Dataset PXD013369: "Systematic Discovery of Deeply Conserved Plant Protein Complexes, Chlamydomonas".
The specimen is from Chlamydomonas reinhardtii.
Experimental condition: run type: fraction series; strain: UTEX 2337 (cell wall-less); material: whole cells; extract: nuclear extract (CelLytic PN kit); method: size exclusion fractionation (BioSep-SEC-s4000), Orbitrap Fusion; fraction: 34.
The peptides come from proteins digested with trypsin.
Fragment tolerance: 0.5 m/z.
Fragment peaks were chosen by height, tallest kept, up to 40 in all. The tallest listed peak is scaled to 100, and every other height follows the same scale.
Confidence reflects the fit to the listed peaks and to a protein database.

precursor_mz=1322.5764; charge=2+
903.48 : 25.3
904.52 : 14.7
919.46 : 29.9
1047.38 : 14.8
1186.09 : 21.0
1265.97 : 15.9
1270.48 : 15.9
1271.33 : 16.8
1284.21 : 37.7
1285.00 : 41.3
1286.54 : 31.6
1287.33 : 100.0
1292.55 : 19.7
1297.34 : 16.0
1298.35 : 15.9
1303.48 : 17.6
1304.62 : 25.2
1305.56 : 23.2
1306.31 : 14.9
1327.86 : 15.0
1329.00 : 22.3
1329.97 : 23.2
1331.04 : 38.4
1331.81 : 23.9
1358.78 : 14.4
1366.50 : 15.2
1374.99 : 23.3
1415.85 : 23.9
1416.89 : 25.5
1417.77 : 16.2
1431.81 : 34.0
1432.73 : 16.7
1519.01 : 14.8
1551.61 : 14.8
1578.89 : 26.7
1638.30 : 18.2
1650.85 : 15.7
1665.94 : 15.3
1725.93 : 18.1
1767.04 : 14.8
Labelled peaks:
mz,ion
903.48,y7
904.52,y7 M+1
1186.09,y21 2+
1270.48,b12
1374.99,y11
1431.81,y12
1432.73,y12 M+1
1578.89,y13
1665.94,y14
1767.04,y15
Best hit: WSFDLGDGTSFGPNM(ox)IGWGNWQR (confidence 90%)
Mods: oxidation on M15; Calculated monoisotopic mass: 2643.1601 Da; Precursor mass error: -8.3 ppm; Bond coverage: 7 of 22; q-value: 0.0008; Protein: GH16 domain-containing protein (CHLRE_02g115950v5, A0A2K3E3A1)